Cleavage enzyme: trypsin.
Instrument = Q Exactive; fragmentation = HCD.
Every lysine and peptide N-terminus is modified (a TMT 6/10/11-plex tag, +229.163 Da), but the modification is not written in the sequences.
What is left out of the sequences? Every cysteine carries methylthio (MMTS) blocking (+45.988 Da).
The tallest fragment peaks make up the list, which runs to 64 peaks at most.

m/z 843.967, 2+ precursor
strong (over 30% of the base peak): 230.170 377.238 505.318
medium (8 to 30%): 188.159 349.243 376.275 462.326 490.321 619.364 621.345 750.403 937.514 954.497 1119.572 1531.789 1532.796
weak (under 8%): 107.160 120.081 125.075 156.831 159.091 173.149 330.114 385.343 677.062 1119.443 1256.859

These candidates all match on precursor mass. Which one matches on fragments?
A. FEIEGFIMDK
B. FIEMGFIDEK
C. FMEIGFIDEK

Option B: FIEMGFIDEK.

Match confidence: secure
Fragment assignments: intact tag (230.170), b1 (377.238), y2 (505.318), b3 (619.364), y1 (376.275), b2 (490.321), a1 (349.243), b4 (750.403), a2 (462.326), y6 (937.514), b6 (954.497), imm. F (120.081)